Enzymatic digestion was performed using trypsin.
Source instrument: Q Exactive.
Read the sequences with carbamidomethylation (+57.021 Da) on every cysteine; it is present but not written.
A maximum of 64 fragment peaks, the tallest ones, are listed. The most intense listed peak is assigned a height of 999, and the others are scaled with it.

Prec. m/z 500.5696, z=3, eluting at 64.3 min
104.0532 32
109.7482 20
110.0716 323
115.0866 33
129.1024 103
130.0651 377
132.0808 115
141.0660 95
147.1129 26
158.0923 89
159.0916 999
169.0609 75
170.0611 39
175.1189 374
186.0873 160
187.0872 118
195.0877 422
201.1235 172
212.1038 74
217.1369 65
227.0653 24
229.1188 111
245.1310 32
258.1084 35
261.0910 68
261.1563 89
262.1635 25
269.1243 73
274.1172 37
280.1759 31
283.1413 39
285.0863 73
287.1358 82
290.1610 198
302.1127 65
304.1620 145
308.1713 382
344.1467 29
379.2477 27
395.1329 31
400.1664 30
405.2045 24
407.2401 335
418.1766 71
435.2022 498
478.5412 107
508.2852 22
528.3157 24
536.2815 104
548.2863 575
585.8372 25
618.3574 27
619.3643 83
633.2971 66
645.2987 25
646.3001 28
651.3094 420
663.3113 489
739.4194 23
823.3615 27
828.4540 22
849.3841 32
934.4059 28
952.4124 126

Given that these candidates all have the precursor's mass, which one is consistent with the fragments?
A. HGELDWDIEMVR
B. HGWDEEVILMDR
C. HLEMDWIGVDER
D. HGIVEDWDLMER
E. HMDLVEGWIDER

HGIVEDWDLMER, candidate D. Count of matched b and y ions: 2 for A, 2 for B, 2 for C, 12 for D and 2 for E.

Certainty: 0.99
Ion assignments:
104.0532: immonium M
110.0716: immonium H
158.0923: y(1)-NH3
159.0916: immonium W
175.1189: y(1)
195.0877: b(2)
201.1235: VE-CO internal
217.1369: LM-CO internal
229.1188: VE internal
245.1310: LM internal
261.0910: ME internal
274.1172: DW-CO internal
280.1759: a(3)
287.1358: y(2)-NH3
290.1610: b(3)-H2O
302.1127: DW internal
304.1620: y(2)
308.1713: b(3)
344.1467: VED internal
379.2477: a(4)
407.2401: b(4)
418.1766: y(3)-NH3
435.2022: y(3)
508.2852: a(5)
536.2815: b(5)
548.2863: y(4)
633.2971: b(6)-H2O
645.2987: y(5)-H2O
651.3094: b(6)
663.3113: y(5)
849.3841: y(6)
934.4059: b(8)-H2O
952.4124: b(8)